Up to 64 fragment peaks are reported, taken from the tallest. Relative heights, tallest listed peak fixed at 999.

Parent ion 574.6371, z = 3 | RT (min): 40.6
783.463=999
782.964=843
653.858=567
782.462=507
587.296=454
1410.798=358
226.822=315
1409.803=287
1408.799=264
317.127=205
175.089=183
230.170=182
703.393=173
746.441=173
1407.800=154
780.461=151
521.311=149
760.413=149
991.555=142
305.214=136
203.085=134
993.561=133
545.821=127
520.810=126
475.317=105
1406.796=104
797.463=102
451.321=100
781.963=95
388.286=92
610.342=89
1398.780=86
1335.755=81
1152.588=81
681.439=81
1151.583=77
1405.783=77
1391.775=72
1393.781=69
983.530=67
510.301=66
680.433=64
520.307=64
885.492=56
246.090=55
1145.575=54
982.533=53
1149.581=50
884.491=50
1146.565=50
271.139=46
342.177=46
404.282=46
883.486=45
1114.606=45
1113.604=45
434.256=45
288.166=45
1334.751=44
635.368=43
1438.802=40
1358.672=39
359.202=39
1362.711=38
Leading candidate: AMNVSEAK(tmtpro)PMAP(ox)R
How sure: near certain
Not ruled out: none
Modifications: a TMTpro tag on K8 and oxidation on P12
Formula: C66[13C]7H125N19[15N]2O22S2
Calculated monoisotopic mass: 1720.8925 Da
Error: -1.8 ppm
Bond coverage: 9 of 12
Protein match: Putative RNA-binding protein (rbpA, Q6MN64)
Taxon: Bdellovibrio bacteriovorus
Neutral mass: 1720.889 Da
Fragment annotation: a2 at 175.089; b2 at 203.085; y2-NH3 at 271.139; y2 at 288.166; whole tag at 305.214; b3 at 317.127; y3-NH3 at 342.177; y3 at 359.202; y6²⁺ at 510.301; y7²⁺ at 545.821; y5 at 587.296; y8²⁺ at 610.342; y9²⁺ at 653.858; y10²⁺ at 703.393; y11²⁺ at 760.413; y10 at 1405.783; y10 M+1 at 1406.796; y10 M+2 at 1407.800; y10 M+3 at 1408.799

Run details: Proteolysis: trypsin. Data were collected on Orbitrap Fusion Lumos.